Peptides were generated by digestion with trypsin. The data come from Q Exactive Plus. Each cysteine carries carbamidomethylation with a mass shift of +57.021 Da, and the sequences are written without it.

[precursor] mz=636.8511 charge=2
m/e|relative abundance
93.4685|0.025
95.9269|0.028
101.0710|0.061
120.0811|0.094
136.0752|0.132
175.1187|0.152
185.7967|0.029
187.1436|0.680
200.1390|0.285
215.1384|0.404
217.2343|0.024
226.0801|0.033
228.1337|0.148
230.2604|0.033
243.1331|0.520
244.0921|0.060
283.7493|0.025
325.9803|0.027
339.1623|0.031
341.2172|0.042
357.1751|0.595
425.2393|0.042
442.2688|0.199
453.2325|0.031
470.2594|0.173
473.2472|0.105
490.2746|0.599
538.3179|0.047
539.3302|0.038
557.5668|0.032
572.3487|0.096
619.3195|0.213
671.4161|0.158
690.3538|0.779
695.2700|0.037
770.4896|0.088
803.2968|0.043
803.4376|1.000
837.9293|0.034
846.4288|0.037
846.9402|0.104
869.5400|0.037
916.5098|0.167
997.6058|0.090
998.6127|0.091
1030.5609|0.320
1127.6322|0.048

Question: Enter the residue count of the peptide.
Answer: Peptide length = 11 residues.

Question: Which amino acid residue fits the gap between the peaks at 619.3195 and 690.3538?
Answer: The difference is 71.0343, which corresponds to alanine (A), residue mass 71.0371.

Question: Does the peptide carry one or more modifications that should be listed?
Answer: None.

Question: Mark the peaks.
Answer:
- 175.1187: y1
- 490.2746: y4
- 619.3195: y5
- 690.3538: y6
- 803.4376: y7
- 1030.5609: y9
- 243.1331: b2
- 357.1751: b3
- 470.2594: b4
- 473.2472: y4-17
- 339.1623: b3-18
- 453.2325: b4-17
- 215.1384: a2
- 200.1390: internal NI-28
- 226.0801: internal EN-18
- 228.1337: internal NI
- 244.0921: internal EN
- 341.2172: internal NIL
- 120.0811: imm F

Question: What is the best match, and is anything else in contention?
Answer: LENILAEPFAR
Conf.: 99%
Other candidates: none
Another precursor seems to contribute: TIADNAGHEGAVVVGNLLR [z=3] - y5 572.3487, y6 671.4161, y7 770.4896, y10 997.6058